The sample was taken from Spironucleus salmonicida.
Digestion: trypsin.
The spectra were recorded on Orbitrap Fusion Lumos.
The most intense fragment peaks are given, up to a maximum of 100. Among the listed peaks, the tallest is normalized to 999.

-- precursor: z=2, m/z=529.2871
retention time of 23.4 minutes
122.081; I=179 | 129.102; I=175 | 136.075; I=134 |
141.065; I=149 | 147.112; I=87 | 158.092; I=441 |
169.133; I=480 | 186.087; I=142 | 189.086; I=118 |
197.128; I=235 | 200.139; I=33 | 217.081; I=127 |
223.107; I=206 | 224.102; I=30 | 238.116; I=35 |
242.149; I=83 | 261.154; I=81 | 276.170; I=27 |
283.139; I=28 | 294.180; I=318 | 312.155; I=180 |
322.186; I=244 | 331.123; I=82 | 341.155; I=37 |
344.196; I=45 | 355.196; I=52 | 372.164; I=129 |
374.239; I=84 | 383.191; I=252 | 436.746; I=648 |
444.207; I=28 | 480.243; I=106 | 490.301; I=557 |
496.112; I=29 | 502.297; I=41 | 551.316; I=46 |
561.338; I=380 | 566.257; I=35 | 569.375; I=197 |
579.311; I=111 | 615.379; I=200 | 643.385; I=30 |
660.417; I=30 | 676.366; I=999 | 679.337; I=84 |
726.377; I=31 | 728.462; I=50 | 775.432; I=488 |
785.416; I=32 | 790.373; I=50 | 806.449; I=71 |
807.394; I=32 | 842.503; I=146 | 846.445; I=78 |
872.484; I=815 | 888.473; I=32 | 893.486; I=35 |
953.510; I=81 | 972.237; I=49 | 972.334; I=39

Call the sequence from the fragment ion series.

Given a precursor m/z of 529.2871 and a charge of 2+, the neutral mass equals 1056.560 Da.

We read the y series from the C-terminus, starting from water plus a proton (19.018):
y1 147.112: +128.094 = K
y2 294.180: +147.068 = F
y4 490.301: +196.121 = a gap that fits P + V (order open)
y5 561.338: +71.037 = A
y6 676.366: +115.028 = D
y7 775.432: +99.066 = V
y8 872.484: +97.052 = P
MH+ minus the last y ion: 185.08 = a gap that fits A + N, or G + Q (order open)

b ladder (N-terminus first), start = proton (1.007):
b2 186.087: +185.080 = a gap that fits A + N, or G + Q (order open)
b3 283.139: +97.052 = P

Combined: (185.080 Da)PVDA(196.121 Da)FK. These steps give only the mass of each gap.

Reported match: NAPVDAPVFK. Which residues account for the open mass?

NA accounts for the 185.080 gap (calc. 185.080).
PV accounts for the 196.121 gap (calc. 196.121).
Whole peptide: calculated 1056.560 Da, measured 1056.560.

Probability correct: 99%
Peak labels: y1-H2O = 129.102, y1 = 147.112, a2 = 158.092, internal PV-CO = 169.133, b2 = 186.087, internal PV = 197.128, y2-H2O = 276.170, b3 = 283.139, y2 = 294.180, internal PVD = 312.155, internal PVF = 344.196, internal APVD = 383.191, y8++ = 436.746, internal PVDAP = 480.243, y4 = 490.301, y5 = 561.338, internal PVDAPV = 579.311, y6 = 676.366, y7 = 775.432, y8 = 872.484
Probably co-isolated: SENILQINK, charge 2, m/z 529.80; its peaks: b2 = 217.081, y2 = 261.154, b3 = 331.123, y3 = 374.239, b4 = 444.207, y4 = 502.297, y5 = 615.379, y6 = 728.462, y7 = 842.503